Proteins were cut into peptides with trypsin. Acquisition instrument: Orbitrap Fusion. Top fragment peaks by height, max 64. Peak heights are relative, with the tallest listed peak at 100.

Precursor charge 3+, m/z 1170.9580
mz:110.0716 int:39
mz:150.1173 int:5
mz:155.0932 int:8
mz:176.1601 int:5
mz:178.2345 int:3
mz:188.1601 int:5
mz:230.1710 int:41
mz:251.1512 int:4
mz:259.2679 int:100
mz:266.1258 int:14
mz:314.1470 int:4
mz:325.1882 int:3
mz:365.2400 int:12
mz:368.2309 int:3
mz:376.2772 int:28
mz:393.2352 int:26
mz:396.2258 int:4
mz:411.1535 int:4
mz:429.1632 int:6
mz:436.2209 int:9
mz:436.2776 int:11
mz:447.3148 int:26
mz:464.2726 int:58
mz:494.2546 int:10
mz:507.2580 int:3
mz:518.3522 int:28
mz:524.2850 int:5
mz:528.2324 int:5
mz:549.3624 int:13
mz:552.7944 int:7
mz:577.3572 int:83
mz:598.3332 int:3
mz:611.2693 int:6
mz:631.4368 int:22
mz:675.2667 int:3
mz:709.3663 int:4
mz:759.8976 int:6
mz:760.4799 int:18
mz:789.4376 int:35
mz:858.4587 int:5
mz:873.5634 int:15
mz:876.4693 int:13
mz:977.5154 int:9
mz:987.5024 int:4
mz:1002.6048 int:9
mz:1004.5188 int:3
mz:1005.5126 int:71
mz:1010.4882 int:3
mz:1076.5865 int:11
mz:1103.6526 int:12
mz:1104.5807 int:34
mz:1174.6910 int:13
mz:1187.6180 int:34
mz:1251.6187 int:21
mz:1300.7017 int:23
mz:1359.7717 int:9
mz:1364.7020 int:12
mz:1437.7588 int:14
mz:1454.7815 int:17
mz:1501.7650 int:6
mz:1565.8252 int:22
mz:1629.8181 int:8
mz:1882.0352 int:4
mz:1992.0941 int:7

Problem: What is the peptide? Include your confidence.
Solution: [TMT6plex]-YALPNSEVM[Oxidation]IHQPLGGAQGQATEIEIAAK[TMT6plex], near certain, 99%

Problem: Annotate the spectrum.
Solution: imm. H at 110.07, whole tag at 230.17, internal IH at 251.15, internal HQ at 266.13, internal QGQ at 314.15, internal LPN at 325.19, a(1) at 365.24, y(1) at 376.28, b(1) at 393.24, internal ALPN at 396.23, a(2) at 436.28, y(2) at 447.31, b(2) at 464.27, y(3) at 518.35, internal PLGGAQ at 524.29, a(3) at 549.36, b(3) at 577.36, y(4) at 631.44, y(5) at 760.48, b(6)-17 at 858.46, y(6) at 873.56, b(7)-17 at 987.50, y(7) at 1002.60, y(8) at 1103.65, y(9) at 1174.69, y(11) at 1359.77

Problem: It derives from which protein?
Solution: ATP-dependent Clp protease proteolytic subunit (clpP, P80244), residues 113 to 141.

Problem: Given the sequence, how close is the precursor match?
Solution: Computed m/z 1170.9604, giving -2.1 ppm error.